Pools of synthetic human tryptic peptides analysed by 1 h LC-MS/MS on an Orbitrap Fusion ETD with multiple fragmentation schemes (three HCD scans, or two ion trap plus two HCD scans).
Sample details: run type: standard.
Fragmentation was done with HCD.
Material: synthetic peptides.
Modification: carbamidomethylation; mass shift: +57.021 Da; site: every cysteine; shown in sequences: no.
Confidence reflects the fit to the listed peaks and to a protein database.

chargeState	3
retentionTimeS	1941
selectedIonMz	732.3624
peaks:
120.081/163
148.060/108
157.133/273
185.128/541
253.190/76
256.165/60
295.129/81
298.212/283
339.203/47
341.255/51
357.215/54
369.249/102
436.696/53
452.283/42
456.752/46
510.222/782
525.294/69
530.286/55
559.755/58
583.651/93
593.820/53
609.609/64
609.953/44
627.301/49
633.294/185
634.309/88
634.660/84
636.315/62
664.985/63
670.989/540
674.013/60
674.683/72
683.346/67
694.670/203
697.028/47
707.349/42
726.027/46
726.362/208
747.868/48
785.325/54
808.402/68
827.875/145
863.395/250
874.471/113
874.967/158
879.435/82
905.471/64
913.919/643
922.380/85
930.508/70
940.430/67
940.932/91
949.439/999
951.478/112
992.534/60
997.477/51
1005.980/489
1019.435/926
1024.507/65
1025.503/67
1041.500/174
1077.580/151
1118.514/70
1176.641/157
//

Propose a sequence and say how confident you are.
LAIATACKTFVPHRSSCFE
Certainty: near certain, 99%
Other possibilities: none close

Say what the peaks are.
mz,ion
120.081,immonium F
148.060,y1
157.133,a2
185.128,b2
256.165,internal AIA
295.129,y2
298.212,b3
341.255,a4
357.215,internal AIAT
369.249,b4
452.283,b5-H2O
456.752,b9-H2O^2+
510.222,y8^2+
530.286,b10-H2O^2+
559.755,y9^2+
633.294,y10^2+
670.989,y17^3+
694.670,y18^3+
726.362,precursor-H2O^3+
747.868,y12^2+
785.325,y6
827.875,y13^2+
863.395,y14^2+
913.919,y15^2+
922.380,y7
930.508,b9
940.430,y16-H2O^2+
940.932,y16-NH3^2+
949.439,y16^2+
1005.980,y17^2+
1019.435,y8
1024.507,b18^2+
1041.500,y18^2+
1077.580,b10
1118.514,y9
1176.641,b11